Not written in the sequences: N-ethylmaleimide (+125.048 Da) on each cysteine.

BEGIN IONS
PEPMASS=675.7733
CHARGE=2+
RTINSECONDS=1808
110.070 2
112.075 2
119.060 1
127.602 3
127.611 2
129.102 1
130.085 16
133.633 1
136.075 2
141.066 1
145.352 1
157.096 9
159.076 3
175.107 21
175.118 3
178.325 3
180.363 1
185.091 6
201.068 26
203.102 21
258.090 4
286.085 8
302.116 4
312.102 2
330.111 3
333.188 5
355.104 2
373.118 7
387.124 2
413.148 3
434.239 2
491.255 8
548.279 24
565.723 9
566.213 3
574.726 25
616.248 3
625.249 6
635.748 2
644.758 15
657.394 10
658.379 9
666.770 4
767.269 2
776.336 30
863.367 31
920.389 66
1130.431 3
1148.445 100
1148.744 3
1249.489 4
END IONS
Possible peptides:
1. TTCGSCGGTGTR (prob. 0.99)
Formula: C51H83N17O22S2
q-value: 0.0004
Precursor neutral mass: 1349.532 Da
Annotated peaks: 141.07 GT-H2O internal; 159.08 GT internal; 175.11 a2; 175.12 y1; 185.09 b2-H2O; 203.10 b2; 258.09 CG-CO internal; 286.09 CG internal; 302.12 TC-CO internal; 312.10 TC-H2O internal; 330.11 TC internal; 333.19 y3; 355.10 CGS-H2O internal; 373.12 CGS internal; 413.15 b3-H2O; 434.24 y4; 491.26 y5; 548.28 y6; 565.72 y10-H2O^2; 566.21 y10-NH3^2; 574.73 y10^2; 616.25 y11-H2O^2; 625.25 y11^2; 666.77 precursor-H2O^2; 776.34 y7; 863.37 y8; 920.39 y9; 1130.43 y10-H2O; 1148.45 y10; 1249.49 y11

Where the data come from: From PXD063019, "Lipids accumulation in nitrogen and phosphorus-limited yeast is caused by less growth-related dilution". Organisms in this study: Yarrowia lipolytica and Rhodotorula toruloides. The sample: strain: IFO0880; material: cells; method: label-free data-dependent acquisition, Orbitrap Fusion Lumos. For digestion, trypsin was used. The fragments were produced by HCD.